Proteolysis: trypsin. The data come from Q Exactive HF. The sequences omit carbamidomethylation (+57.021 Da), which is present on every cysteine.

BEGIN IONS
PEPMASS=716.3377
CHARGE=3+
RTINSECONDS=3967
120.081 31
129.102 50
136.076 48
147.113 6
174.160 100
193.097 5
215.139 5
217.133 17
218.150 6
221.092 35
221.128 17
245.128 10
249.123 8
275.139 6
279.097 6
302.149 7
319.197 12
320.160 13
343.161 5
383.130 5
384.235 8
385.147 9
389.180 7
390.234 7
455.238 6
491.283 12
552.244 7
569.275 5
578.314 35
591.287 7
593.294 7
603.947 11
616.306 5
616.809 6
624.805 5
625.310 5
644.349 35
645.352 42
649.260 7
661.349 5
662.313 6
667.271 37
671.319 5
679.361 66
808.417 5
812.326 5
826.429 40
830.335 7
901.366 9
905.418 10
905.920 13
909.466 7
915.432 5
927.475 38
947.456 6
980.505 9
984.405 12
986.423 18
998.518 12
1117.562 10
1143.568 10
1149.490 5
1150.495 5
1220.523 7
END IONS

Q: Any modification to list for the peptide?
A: No, none.

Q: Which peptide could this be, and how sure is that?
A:
#1 YGVPFGSYDYATFTSTATAK (almost certain)

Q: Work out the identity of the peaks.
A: 120.081 -> Imm-F; 129.102 -> y1-H2O; 136.076 -> Imm-Y; 147.113 -> y1; 193.097 -> a2; 217.133 -> int PF-CO; 218.150 -> y2; 221.092 -> b2; 221.128 -> int TF-CO; 245.128 -> int PF; 249.123 -> int TF; 279.097 -> int YD; 302.149 -> b3-H2O; 319.197 -> y3; 320.160 -> b3; 389.180 -> int PFGS; 390.234 -> y4; 455.238 -> y9-H2O++; 491.283 -> y5; 552.244 -> int PFGSY; 578.314 -> y6; 661.349 -> y7-H2O; 667.271 -> int PFGSYD; 679.361 -> y7; 808.417 -> y8-H2O; 826.429 -> y8; 905.418 -> y17-H2O++; 905.920 -> y17-H2O++ isotope; 909.466 -> y9-H2O; 927.475 -> y9; 980.505 -> y10-H2O; 986.423 -> b9; 998.518 -> y10; 1143.568 -> y11-H2O; 1149.490 -> b10; 1150.495 -> b10 isotope; 1220.523 -> b11

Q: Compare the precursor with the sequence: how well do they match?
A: The mass error is +0.8 ppm, as the calculated m/z is 716.3371.